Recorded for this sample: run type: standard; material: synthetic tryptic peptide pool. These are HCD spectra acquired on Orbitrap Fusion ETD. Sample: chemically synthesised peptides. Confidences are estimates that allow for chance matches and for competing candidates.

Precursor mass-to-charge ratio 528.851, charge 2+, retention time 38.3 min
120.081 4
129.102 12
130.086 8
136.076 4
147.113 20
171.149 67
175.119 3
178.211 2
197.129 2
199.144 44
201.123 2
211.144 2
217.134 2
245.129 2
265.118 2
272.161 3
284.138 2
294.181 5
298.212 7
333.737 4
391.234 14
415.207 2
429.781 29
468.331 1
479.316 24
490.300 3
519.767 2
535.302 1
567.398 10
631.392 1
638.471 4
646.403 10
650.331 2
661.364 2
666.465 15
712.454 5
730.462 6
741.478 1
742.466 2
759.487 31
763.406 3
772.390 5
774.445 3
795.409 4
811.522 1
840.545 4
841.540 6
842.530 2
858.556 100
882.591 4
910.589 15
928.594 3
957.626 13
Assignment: VVVLRVPFK
Match probability: 0.99
Theoretical neutral mass: 1055.6855 Da; Explained intensity: 86%; Bonds covered: 8 of 8; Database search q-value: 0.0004; Order not shown by the fragments: none
Labelled peaks: 858.556 y7 | 171.149 a2 | 199.144 b2 | 759.487 y6 | 429.781 y7^2 | 479.316 y8^2 | 147.113 y1 | 910.589 b8 | 666.465 b6 | 391.234 y3 | 957.626 y8 | 129.102 y1-18 | 567.398 b5 | 646.403 y5 | 130.086 y1-17 | 298.212 b3 | 294.181 y2 | 882.591 a8 | 638.471 a6 | 120.081 imm(F) | 333.737 b6^2 | 490.300 y4 | 245.129 int PF | 742.466 y6-17 | 217.134 int PF-28 | 197.129 int VP | 468.331 int VVLR